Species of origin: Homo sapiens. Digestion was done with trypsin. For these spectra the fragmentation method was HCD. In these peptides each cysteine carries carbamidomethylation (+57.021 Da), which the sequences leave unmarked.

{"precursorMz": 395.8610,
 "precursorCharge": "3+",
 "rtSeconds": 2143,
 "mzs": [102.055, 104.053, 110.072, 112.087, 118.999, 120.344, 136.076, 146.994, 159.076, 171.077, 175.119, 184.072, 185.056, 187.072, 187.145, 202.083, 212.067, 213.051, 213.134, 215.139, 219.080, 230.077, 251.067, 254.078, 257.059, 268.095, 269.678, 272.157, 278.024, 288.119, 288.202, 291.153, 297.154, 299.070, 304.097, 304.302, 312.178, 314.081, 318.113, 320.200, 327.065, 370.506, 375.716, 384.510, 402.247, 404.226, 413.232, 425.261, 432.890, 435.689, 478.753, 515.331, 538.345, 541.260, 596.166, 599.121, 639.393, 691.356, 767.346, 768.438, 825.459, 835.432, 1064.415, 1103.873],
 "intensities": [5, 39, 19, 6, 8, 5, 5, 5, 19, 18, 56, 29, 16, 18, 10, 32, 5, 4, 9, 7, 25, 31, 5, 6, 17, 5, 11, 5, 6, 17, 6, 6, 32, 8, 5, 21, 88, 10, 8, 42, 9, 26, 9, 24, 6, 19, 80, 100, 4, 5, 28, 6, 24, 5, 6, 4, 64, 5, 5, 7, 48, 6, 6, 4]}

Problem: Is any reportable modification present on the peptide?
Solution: Modifications to report: none.

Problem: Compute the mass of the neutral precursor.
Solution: 1184.561 Da, from (m/z − 1.00728) × 3.

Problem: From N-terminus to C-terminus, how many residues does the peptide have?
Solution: 10 residues long.

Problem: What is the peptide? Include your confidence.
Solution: NDMGETLLHR
Reliability: almost certain, 99%

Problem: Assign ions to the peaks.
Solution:
- 102.055: imm(E)
- 104.053: imm(M)
- 110.072: imm(H)
- 112.087: imm(R-NH3)
- 159.076: GE-CO internal
- 175.119: y1
- 187.072: GE internal
- 187.145: TL-CO internal
- 202.083: a2
- 212.067: b2-H2O
- 213.051: b2-NH3
- 213.134: y3++
- 215.139: TL internal
- 230.077: b2
- 269.678: y4++
- 288.119: GET internal
- 304.097: DMG internal
- 312.178: y2
- 318.113: MGE internal
- 320.200: y5++
- 375.716: y6-H2O++
- 404.226: y7-H2O++
- 413.232: y7++
- 425.261: y3
- 478.753: y8++
- 538.345: y4
- 639.393: y5
- 768.438: y6
- 825.459: y7

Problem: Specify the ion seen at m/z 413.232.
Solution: Peak m/z 413.232 -> y7++: the last 7 residues (GETLLHR), charge 2+.